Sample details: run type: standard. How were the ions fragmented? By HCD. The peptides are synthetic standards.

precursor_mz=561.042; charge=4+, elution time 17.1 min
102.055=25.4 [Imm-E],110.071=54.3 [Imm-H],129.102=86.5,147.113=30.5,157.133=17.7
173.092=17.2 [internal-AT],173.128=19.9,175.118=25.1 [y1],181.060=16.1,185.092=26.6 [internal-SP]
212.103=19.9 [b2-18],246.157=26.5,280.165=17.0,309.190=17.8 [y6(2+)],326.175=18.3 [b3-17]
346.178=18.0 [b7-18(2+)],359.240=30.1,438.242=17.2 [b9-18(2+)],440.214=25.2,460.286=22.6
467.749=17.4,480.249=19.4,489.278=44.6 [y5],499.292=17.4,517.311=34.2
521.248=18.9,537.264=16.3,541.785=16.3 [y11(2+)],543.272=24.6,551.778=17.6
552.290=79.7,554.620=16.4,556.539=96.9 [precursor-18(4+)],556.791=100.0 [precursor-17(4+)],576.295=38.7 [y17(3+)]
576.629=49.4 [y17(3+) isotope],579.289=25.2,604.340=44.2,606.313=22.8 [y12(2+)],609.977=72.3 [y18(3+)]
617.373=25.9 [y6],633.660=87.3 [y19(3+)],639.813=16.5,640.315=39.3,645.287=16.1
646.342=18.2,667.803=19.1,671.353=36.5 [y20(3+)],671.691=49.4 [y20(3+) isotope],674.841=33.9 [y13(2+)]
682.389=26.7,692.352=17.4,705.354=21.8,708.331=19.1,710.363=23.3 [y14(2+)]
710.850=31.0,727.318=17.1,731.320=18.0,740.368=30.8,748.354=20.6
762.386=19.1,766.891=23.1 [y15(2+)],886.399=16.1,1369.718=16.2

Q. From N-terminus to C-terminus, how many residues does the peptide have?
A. Residues: 22.

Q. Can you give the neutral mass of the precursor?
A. By the relation M = (m/z − 1.00728) × 4, M is 2240.139 Da.

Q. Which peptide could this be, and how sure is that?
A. QTLATGHLAHEGSSPHKLSGGR
Confidence: very high

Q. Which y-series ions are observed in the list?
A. y1, y5, y6, y11, y12, y13, y14, y15, y17, y18, y19 and y20.